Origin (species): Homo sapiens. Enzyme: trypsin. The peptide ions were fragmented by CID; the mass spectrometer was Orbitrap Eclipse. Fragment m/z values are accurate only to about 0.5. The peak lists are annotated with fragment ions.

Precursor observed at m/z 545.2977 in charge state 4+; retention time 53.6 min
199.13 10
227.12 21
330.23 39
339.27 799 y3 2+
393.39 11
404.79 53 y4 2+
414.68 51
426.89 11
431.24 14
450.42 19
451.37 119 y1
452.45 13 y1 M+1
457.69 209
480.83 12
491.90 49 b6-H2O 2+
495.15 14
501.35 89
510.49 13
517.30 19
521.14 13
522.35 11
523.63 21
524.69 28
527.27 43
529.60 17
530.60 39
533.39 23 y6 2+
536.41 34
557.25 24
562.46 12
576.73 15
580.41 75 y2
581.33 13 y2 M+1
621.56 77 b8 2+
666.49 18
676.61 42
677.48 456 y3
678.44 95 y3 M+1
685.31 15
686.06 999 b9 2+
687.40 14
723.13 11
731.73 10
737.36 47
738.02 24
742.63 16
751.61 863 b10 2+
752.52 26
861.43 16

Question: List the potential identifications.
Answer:
1) [TMTpro]-DHQTITIQEMPEK[TMTpro] 99%

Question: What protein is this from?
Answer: DNA replication licensing factor MCM3 (MCM3, P25205), residues 195 to 207.

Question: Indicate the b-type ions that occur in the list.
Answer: b8, b9 and b10.

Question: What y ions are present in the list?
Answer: y1, y2, y3, y4 and y6.

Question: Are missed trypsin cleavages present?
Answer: No site was missed.